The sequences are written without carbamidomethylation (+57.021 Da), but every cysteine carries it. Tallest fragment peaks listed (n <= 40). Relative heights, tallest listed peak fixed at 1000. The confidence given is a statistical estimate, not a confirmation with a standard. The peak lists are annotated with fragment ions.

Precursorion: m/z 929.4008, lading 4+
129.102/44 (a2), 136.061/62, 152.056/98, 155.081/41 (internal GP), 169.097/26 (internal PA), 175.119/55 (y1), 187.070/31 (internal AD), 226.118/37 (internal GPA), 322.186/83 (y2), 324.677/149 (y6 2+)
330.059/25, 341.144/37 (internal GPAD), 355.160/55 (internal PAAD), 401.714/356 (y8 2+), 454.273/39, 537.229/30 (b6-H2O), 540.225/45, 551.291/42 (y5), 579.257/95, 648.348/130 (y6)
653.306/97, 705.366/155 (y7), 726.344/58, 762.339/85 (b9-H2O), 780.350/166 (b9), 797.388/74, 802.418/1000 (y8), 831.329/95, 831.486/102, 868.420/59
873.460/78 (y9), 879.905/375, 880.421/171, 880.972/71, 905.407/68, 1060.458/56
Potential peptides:
1) VGPADDGPAPS[+79.9663]GEEEGEGGGEAGGKEPAADAAPGPSAAFR - 60%
2) none of these - 40%
Neutral mass: 3713.574 Da

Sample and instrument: Sample: Homo sapiens. Experimental condition: material: cancer cell line. The proteins underwent trypsin digestion. The experiment used Q Exactive Plus as its mass spectrometer.